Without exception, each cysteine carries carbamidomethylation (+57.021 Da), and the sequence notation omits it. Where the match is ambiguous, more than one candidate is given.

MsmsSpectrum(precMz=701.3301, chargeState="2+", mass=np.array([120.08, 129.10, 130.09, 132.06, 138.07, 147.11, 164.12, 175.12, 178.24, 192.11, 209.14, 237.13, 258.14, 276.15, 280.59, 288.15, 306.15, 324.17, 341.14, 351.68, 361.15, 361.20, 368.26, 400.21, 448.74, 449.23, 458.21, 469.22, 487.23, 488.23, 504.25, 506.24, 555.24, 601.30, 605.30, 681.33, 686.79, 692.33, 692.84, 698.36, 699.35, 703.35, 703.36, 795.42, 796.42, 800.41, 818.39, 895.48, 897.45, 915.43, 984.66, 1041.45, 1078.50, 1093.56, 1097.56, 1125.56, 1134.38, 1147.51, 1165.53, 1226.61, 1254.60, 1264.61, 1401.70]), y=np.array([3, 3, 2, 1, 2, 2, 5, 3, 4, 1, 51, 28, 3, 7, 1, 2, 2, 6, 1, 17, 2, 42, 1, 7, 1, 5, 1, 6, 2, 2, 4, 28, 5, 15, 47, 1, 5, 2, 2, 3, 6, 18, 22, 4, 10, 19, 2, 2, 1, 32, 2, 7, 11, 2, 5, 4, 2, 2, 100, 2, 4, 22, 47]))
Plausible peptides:
1) HVSYPDQVDWR [very high, 99%]
Theoretical neutral mass: 1400.6473 Da; Error: -1.2 ppm; Bond coverage: 8 of 10; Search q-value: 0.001; Protein match: Cathepsin L-like (LOC113506377, A0A7E5WWZ6); Cleavage: one end was not made by the enzyme; Stretches of unproven order: Q7-D9
Fragment annotation: y1 at 175.12 | a2 at 209.14 | b2 at 237.13 | b3-H2O at 306.15 | b3 at 324.17 | internal-PDQ at 341.14 | y2 at 361.20 | y7(2+) at 458.21 | b4-H2O at 469.22 | b4 at 487.23 | internal-PDQVD at 555.24 | parent-H2O(2+) at 692.33 | y5 at 703.35 | y6 at 818.39 | y7 at 915.43 | b9 at 1041.45 | y8 at 1078.50 | y9-H2O at 1147.51 | y9 at 1165.53 | y10 at 1264.61

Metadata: Species listed for the study: Spodoptera frugiperda and Trichoplusia ni. The sample: strain: High Five; material: cells; extract: tryptic peptides, high pH reversed-phase prefractionated; method: MaxQuant Andromeda peak list, HCD FTMS. Cleaved with trypsin. Peaks come from MaxQuant's processed lists, in which most multiply charged fragments are given as 1+.